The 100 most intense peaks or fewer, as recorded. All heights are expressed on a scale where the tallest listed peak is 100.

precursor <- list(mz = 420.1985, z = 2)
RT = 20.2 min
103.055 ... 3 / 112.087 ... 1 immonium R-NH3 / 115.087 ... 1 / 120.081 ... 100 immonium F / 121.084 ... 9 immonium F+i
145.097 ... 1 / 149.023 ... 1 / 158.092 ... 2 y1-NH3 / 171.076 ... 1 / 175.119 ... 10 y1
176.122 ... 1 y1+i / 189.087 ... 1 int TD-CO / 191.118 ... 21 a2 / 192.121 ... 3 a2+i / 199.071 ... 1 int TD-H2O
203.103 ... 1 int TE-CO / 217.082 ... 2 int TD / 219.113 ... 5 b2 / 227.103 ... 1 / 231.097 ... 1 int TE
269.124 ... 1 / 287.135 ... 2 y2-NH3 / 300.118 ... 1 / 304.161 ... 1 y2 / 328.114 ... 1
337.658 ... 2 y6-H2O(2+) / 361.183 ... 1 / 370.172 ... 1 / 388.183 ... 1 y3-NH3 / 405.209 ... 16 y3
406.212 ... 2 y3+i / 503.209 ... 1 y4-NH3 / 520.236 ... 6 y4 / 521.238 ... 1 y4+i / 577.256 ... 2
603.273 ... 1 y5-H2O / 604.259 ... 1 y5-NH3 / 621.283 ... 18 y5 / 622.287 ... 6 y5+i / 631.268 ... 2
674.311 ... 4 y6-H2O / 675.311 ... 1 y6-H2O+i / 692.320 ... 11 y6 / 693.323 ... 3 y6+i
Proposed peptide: FATDTER
Est. probability: 99%
Also possible: n/a
PTMs: none; Formula: C35H54N10O14; Error: +0.4 ppm; Intensity explained: 94%; Bonds covered: 6 of 6; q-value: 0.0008; Measured neutral mass: 838.382 Da; Order not fixed by the main ion series: none

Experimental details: organism=Synechococcus elongatus PCC 7942 = FACHB-805. Conditions of this sample: strain: PCC 7942; material: isolated thylakoid membranes; genotype: wild type; medium: BG11; treatment: growth light (40 µmol photons m-2 s-1); time: 14 days. Digest: trypsin. Acquisition instrument: Q Exactive.